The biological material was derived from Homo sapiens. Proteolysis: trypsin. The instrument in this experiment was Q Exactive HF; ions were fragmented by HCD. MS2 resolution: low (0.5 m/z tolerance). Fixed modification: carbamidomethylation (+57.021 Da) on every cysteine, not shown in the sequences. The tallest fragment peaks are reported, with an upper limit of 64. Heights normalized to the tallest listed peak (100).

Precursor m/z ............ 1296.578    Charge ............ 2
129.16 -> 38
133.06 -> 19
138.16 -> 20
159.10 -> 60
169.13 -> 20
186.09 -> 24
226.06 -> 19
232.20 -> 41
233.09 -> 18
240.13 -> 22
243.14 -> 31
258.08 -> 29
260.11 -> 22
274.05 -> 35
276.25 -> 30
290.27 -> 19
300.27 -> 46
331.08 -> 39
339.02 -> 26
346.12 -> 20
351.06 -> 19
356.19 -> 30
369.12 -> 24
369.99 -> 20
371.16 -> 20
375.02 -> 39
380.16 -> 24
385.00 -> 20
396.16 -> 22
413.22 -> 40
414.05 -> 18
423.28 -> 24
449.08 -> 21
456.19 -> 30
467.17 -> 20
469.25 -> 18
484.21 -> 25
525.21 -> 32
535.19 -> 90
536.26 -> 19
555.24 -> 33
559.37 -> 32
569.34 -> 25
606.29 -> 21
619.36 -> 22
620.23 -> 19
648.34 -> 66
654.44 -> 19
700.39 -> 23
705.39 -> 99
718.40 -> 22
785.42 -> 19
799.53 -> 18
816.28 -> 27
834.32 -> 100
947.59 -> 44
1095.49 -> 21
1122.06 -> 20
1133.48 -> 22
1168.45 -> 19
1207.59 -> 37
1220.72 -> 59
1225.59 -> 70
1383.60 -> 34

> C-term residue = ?
Lysine (K)

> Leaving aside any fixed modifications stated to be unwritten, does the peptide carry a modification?
No modifications to list.

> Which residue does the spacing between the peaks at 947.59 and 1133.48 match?
The step is 185.89; tryptophan (W) has residue mass 186.08 and matches it.

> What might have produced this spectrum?
ASGQGTSEENTFYSWLEGLCVEK
Confidence in the match: very strong

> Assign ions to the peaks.
mz,ion
276.25,y2
375.02,y3
535.19,y4
648.34,y5
705.39,y6
834.32,y7
947.59,y8
1133.48,y9
1220.72,y10
1383.60,y11
718.40,b8
129.16,y1-H2O
258.08,y2-H2O
484.21,b6-H2O
700.39,b8-H2O
816.28,y13++ or y7-H2O
536.26,y4 M+1

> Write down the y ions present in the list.
y2, y3, y4, y5, y6, y7, y8, y9, y10 and y11.

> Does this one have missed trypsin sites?
No missed cleavages.